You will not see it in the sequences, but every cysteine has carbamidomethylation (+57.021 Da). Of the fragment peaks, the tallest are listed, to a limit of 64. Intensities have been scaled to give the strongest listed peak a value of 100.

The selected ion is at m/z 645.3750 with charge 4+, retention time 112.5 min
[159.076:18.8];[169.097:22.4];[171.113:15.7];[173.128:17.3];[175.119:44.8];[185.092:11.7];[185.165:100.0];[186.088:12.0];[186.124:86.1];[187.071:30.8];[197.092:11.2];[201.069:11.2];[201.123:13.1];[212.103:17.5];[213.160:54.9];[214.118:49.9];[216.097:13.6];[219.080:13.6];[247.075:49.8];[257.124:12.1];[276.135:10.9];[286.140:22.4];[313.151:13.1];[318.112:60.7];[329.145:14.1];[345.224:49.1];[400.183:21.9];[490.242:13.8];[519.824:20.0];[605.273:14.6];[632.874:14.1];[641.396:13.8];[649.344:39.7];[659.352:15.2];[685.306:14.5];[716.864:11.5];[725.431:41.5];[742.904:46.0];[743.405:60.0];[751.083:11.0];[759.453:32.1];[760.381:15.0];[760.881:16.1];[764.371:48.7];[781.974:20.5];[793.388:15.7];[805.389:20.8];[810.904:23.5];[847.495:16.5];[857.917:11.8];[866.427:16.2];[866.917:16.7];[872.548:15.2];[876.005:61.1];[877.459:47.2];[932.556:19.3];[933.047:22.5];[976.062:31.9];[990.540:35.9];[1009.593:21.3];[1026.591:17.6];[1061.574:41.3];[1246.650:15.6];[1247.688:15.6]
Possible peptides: {"LVVNTTSLGMIGKPELRVPLDGLR": "firm"}
Formula: C114H200N32O33S
Error: +1.3 ppm
Matched intensity: 29%
Cleavages seen: 11 of 23
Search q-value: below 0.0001
Organism: Ruegeria pomeroyi
Neutral mass: 2577.471 Da
Residues the ladder does not order: L1-V2, V3-T5, S7-L8, G12-K13, P14-E15, L16-D21, G22-L23
What each peak is: 175.12 (y1) | 185.17 (a2) | 213.16 (b2) | 286.14 (LDG internal) | 345.22 (y3) | 519.82 (y9^2) | 632.87 (y11^2) | 725.43 (y13^2) | 781.97 (y14^2) | 847.50 (y15^2) | 876.01 (y16^2) | 976.06 (y18^2) | 1026.59 (y19^2)
Probable co-eluting peptide: NVDAVDAFQTSDAGQALLDSMQKR (4+, m/z 645.81): 214.12 (b2) | 329.15 (b3) | 400.18 (b4) | 649.34 (y5) | 764.37 (y6) | 877.46 (y7) | 990.54 (y8) | 1061.57 (y9)

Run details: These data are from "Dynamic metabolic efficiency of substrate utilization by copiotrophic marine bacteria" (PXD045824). Species listed for the study: Alteromonas macleodii and Ruegeria pomeroyi DSS-3. Cleaved with trypsin. Instrument of acquisition: Orbitrap Fusion.